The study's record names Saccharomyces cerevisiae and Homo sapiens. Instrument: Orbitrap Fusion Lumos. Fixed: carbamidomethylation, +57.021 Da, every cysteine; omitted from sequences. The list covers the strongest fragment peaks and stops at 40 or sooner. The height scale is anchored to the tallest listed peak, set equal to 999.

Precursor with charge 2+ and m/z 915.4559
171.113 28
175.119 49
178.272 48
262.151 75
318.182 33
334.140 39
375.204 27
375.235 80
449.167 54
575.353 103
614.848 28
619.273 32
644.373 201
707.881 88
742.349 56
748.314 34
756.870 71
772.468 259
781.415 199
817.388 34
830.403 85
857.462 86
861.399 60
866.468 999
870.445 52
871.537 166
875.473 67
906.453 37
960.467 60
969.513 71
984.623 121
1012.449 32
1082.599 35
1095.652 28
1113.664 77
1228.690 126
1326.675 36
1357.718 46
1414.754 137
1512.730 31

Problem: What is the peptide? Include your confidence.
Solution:
* GLFGEDELVKS(+79.97)SILSR | probable, 90%
* GLFGEDELVKSS(+79.97)ILSR | outside chance, 10%
Localization is not certain.

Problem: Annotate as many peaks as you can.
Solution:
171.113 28 b2
175.119 49 y1
178.272 48 ?
262.151 75 y2
318.182 33 b3
334.140 39 internal-FGE
375.204 27 b4
375.235 80 y3
449.167 54 internal-FGED
575.353 103 y5
614.848 28 y11-H3PO4++
619.273 32 b6
644.373 201 y6-H3PO4
707.881 88 y13-H3PO4++
742.349 56 y6
748.314 34 b7
756.870 71 y13++
772.468 259 y7-H3PO4
781.415 199 y14-H3PO4++
817.388 34 ?
830.403 85 y14++
857.462 86 ?
861.399 60 b8
866.468 999 precursor-H3PO4++
870.445 52 y7
871.537 166 y8-H3PO4
875.473 67 ?
906.453 37 precursor-H2O++
960.467 60 b9
969.513 71 y8
984.623 121 y9-H3PO4
1012.449 32 ?
1082.599 35 y9
1095.652 28 ?
1113.664 77 y10-H3PO4
1228.690 126 y11-H3PO4
1326.675 36 y11
1357.718 46 ?
1414.754 137 y13-H3PO4
1512.730 31 y13

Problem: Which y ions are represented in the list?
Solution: y1, y2, y3, y5, y6, y7, y8, y9, y11, y13 and y14.

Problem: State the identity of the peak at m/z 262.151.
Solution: At m/z 262.151: y2, corresponding to the last 2 residues (SR), charge 1+.

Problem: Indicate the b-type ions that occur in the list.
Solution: b2, b3, b4, b6, b7, b8 and b9.